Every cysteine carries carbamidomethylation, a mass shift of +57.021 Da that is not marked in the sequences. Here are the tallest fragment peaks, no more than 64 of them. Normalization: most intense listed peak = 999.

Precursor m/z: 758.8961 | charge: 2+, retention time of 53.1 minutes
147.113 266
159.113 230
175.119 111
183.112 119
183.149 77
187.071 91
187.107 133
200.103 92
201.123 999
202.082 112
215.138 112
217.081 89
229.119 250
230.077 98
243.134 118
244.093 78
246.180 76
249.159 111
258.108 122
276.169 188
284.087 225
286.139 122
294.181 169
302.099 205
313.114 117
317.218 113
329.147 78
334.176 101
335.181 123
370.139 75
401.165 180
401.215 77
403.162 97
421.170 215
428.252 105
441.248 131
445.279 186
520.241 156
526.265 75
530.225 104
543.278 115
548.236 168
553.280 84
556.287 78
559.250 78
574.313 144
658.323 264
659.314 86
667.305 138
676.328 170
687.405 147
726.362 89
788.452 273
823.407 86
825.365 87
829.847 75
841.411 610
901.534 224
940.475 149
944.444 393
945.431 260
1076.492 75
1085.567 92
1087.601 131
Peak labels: y1 at 147.113, a2 at 201.123, int(GGS) at 202.082, b2 at 229.119, y2 at 246.180, b3 at 286.139, y3 at 317.218, int(EQA) at 329.147, y4-NH3 at 428.252, y4 at 445.279, y5 at 574.313, y6 at 687.405, y7 at 788.452, y8 at 901.534, y10 at 1087.601
Leading candidate: DLGGSGELTLEQAVK
Probability correct: 0.99
Modified residues: none; Formula: C64H109N17O25; Calculated mass: 1515.7781 Da; Bonds covered: 11 of 14; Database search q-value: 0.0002; Protein match: Proteasome subunit alpha type (MMYC01_202932, A0A175WB08); Location: 207-221; Observed mass: 1515.778 Da; Order taken from the database: D1-L2, G4-S5, G6-E7

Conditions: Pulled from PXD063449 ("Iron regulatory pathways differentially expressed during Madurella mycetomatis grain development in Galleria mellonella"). Taxonomy: Madurella mycetomatis. Madurella mycetomatis grain formation was studied in a Galleria mellonella larval infection model by transcriptomics. Sample details: strain: MM55; material: mycelia; treatment: iron limitation; time: 7 days; medium: iron-deplete yeast nitrogen base with glucose and glutamine, pH 6.5; extract: SDS lysate, FASP tryptic digest. The peptides come from proteins digested with trypsin. Spectra from Q Exactive, fragmentation method HCD.